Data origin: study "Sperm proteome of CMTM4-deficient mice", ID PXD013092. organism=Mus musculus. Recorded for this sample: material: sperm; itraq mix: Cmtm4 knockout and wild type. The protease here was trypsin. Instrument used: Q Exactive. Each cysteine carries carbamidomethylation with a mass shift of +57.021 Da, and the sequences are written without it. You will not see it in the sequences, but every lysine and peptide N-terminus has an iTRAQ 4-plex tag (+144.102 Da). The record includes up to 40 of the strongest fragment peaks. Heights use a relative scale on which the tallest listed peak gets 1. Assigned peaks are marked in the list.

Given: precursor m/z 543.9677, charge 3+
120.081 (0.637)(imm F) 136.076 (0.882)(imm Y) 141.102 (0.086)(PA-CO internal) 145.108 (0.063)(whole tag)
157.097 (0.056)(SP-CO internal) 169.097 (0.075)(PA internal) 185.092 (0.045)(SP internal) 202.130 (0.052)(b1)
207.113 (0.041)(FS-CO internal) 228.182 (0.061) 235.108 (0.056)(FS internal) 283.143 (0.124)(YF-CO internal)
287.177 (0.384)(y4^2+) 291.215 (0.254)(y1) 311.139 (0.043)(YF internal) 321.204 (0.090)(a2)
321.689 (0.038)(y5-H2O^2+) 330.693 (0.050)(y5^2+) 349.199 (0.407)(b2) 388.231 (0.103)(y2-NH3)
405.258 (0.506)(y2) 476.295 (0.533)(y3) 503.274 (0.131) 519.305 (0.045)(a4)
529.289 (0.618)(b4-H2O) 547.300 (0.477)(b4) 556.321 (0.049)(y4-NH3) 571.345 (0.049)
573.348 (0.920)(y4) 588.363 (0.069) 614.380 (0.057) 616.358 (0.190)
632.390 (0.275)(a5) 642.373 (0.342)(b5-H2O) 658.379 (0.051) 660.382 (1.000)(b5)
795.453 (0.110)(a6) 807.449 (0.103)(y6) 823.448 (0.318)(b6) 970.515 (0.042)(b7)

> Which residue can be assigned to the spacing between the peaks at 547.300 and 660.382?
The gap comes to 113.082. The residue that fits is leucine or isoleucine (L/I), residue mass 113.084.

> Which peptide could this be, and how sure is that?
GFPTIYFSPANK, probability 0.99

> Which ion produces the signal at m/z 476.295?
Assignment for m/z 476.295: y3, i.e. the last 3 residues (ANK), charge 1+.

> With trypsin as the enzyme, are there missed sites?
Count: 0.

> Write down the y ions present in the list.
y1, y2, y3, y4, y5 and y6.